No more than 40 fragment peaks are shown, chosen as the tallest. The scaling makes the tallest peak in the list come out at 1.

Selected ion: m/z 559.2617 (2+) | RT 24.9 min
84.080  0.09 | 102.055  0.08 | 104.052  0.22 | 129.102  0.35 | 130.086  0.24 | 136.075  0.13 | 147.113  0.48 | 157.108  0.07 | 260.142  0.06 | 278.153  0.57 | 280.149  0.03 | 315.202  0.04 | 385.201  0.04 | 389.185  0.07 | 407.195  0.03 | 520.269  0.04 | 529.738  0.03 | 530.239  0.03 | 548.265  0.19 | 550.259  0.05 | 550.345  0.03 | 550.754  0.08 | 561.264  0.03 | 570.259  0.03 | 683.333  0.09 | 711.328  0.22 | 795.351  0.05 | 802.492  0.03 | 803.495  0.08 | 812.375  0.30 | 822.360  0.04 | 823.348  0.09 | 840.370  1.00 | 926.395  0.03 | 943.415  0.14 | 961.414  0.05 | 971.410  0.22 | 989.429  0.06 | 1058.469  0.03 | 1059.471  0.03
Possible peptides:
  RPMYYEMK - 99%
Mods: none | Elemental formula: C50H76N12O13S2 | Monoisotopic mass: 1116.5096 Da | Mass error: -0.7 ppm | Intensity explained: 90% | Residues the ladder does not order: P2-M3
Matched peaks:
840.370: b6
278.153: y2
147.113: y1
129.102: y1-H2O
812.375: a6
130.086: y1-NH3
971.410: b7
711.328: b5
104.052: M immonium
548.265: b4
943.415: a7
136.075: Y immonium
683.333: a5
84.080: K-NH3 immonium
823.348: b6-NH3
550.754: precursor-NH3++
102.055: E immonium
389.185: y3-H2O
260.142: y2-H2O
550.259: precursor-H2O++
961.414: y7
520.269: a4
385.201: b3
822.360: b6-H2O
407.195: y3
570.259: y4

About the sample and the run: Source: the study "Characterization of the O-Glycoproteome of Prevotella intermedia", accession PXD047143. Derived from Prevotella intermedia ATCC 25611 = DSM 20706. The sample: strain: ATCC 25611. Proteolytic enzyme: trypsin. Note that the instrument was Orbitrap Fusion Lumos.